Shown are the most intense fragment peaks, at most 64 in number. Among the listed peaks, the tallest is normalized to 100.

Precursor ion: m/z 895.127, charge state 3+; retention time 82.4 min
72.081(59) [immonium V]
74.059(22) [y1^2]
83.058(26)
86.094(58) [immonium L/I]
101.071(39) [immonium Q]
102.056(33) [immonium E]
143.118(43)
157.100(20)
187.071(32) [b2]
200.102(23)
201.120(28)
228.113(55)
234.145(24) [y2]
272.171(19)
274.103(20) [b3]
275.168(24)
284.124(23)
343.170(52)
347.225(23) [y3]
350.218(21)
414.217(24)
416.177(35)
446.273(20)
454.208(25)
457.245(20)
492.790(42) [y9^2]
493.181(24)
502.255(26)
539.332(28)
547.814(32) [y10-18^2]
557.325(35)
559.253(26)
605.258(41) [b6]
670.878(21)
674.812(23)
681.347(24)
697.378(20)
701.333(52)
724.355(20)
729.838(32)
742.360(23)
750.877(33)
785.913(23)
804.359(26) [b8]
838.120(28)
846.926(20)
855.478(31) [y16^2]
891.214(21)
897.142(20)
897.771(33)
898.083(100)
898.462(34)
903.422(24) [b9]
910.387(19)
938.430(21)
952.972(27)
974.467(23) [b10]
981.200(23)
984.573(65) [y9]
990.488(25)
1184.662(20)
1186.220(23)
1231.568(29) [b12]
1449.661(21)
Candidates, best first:
  DASSMLAQVAQELGVAQPEVQAILSK | 0.90
PTMs: none
Chemical formula: C115H195N31O40S
Monoisotopic mass: 2682.3898 Da
Matched intensity: 32%
Backbone bonds with an ion: 11 of 25
Observed mass: 2682.359 Da
Order not shown by the fragments: D1-A2, S4-L6, A7-Q8, Q11-E12, L13-Q17, P18-I23

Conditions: Source species: Pseudomonas putida KT2440. Experimental condition: strain: KT2440; material: cell pellet; time: 10 hours. The digest was prepared with trypsin. The measurements were made on 6550 iFunnel Q-TOF LC/MS.